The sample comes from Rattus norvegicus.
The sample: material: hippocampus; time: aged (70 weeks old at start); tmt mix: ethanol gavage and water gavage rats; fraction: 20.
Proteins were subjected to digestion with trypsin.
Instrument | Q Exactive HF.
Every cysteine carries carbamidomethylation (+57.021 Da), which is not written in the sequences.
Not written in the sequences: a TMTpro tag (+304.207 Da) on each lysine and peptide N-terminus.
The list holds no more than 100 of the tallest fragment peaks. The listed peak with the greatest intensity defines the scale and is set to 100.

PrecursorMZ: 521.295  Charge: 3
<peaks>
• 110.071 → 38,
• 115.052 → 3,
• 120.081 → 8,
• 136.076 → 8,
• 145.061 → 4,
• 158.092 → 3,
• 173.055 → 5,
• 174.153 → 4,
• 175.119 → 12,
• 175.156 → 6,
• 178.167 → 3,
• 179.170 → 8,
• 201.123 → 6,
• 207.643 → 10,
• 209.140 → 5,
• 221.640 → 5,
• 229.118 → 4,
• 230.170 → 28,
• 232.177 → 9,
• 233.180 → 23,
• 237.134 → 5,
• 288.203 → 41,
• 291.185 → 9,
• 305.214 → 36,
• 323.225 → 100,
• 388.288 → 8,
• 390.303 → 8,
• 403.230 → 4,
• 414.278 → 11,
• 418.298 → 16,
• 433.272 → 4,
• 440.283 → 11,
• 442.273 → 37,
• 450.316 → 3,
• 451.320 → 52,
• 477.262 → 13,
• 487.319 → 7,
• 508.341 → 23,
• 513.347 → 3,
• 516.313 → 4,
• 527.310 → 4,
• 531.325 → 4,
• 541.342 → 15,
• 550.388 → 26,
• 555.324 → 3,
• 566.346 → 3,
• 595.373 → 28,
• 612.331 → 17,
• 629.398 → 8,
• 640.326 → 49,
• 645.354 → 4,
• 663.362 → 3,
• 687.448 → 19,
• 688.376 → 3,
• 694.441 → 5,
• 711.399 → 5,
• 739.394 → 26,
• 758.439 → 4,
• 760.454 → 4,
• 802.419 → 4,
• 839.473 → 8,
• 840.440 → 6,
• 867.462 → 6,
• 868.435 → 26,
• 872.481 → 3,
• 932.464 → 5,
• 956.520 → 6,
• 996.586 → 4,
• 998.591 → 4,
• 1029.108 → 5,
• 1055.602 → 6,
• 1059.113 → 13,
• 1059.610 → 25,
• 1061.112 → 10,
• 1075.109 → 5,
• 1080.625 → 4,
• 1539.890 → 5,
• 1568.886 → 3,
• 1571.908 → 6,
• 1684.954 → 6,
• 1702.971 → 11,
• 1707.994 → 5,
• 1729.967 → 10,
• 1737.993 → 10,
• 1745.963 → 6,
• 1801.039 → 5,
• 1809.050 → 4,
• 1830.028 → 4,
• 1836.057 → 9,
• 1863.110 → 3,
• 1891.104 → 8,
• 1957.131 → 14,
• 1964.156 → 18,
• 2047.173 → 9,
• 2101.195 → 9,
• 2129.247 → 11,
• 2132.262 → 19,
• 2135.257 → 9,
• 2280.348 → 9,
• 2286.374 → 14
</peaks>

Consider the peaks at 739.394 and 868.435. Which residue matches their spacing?
The distance between the peaks is 129.041, which fits the residue mass of glutamate (E), 129.043.

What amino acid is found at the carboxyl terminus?
The residue is lysine (K).

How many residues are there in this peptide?
The peptide has 9 residues.

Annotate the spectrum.
y1 +K 451.32
y2 +G 508.34
y3 +S 595.37
y4 +V 694.44
b2 +DG 477.26
b3 +Y 640.33
b4 +V 739.39
b5 +E 868.44
a3 612.33
a4 711.40
a5 840.44
imm. Y 136.08
cleaved tag 305.21

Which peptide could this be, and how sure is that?
  DGYVEVSGK (0.99)

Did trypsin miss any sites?
Zero.

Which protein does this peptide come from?
Heat shock protein beta-8 (Hspb8, Q9EPX0), residues 116 to 124.

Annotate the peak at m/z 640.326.
Ion b3 is the peak at m/z 640.326: the first 3 residues (DGY), charge 1+.